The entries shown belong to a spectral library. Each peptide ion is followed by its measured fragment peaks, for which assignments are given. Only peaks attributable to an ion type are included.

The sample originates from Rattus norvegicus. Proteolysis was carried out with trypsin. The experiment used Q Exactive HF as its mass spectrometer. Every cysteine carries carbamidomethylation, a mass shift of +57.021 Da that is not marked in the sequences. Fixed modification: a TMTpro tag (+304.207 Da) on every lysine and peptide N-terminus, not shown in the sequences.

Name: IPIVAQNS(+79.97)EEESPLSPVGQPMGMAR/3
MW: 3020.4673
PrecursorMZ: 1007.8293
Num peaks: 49
157.097 4 int. VG
169.133 9 int. PV-CO
175.118 8 y1
183.149 12 int. PI-CO
185.092 5 int. SP
197.128 5 int. PV
211.144 9 int. PI
246.155 5 y2
259.092 3 int. EE
280.165 6 int. SPL-H2O
284.157 3 int. SPV
298.175 14 int. SPL
305.214 6 cleaved tag
382.207 7 int. PVGQ
385.207 2 int. SPLS
390.303 13 a1
418.297 80 b1
434.217 8 y4
509.307 3 int. PIVAQ
515.350 4 b2
600.439 6 a3
623.350 3 int. PIVAQN
628.434 35 b3
645.283 7 y6-NH3
662.309 69 y6
727.502 43 b4
790.367 7 y7
798.539 28 b5
830.362 3 y8-NH3
847.389 44 y8
926.597 18 b6
946.457 8 y9
1026.484 5 y10-NH3
1040.640 11 b7
1043.510 100 y10
1048.432 2 y19++
1109.661 7 b8-H3PO4
1112.533 3 y11-H2O
1130.542 46 y11
1238.704 7 b9-H3PO4
1243.627 8 y12
1322.659 3 y13-H2O
1340.679 57 y13
1367.747 8 b10-H3PO4
1427.710 18 y14
1496.789 7 b11-H3PO4
1556.749 6 y15
1583.824 6 b12-H3PO4
1663.786 3 b12-H2O
Conf.: very high, 99%